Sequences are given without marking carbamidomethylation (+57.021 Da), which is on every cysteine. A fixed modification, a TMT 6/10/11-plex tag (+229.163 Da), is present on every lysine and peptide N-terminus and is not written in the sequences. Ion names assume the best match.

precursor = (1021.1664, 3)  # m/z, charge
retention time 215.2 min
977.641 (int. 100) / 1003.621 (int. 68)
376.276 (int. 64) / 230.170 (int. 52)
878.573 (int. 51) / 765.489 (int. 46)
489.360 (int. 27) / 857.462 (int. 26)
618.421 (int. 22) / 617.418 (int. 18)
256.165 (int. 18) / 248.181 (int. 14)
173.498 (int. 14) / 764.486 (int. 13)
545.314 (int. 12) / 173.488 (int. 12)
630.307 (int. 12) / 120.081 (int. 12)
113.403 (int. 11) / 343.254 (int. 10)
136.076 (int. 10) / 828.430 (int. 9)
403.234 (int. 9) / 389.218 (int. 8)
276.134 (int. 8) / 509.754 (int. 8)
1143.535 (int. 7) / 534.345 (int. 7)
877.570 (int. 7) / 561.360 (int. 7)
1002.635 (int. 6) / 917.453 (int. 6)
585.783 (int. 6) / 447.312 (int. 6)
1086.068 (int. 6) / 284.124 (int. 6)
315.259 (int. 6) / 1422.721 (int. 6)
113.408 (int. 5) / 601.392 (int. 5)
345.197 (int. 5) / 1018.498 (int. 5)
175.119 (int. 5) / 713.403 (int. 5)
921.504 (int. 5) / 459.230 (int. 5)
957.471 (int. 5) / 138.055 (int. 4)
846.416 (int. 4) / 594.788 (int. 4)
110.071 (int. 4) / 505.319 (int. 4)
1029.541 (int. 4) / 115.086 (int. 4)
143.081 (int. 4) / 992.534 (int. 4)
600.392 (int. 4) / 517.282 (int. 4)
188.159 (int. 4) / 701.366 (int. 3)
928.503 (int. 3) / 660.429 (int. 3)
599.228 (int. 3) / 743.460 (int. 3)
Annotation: {"376.276": "y(1)", "447.312": "y(2)", "534.345": "y(3)", "921.504": "y(6)", "992.534": "y(7)", "1422.721": "y(11)", "345.197": "b(1)", "545.314": "b(3)", "713.403": "b(5)", "828.430": "b(6)", "957.471": "b(7)", "1143.535": "b(9)", "743.460": "y(5)-H2O", "120.081": "imm(F)", "136.076": "imm(Y)", "230.170": "cleaved tag"}
Proposed sequence: DVTPADEADYSFVPEGFACNLSAK [99%]
Modifications: only the fixed ones
Molecular formula: C130[13C]8H207N29[15N]2O45S
Calculated monoisotopic mass: 3060.4792 Da
Explained intensity: 25%
Bonds covered: 12 of 23
Specificity: one end was not made by the enzyme
Order not fixed by the main ion series: V2-T3, P4-A5, A8-D9, Y10-V13, P14-F17, C19-L21

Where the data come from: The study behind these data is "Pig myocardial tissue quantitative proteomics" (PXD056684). Species: Sus scrofa domesticus. Sample details: strain: Large White; material: myocardial tissue. Protease used: trypsin. Which instrument and fragmentation? Orbitrap Fusion and HCD.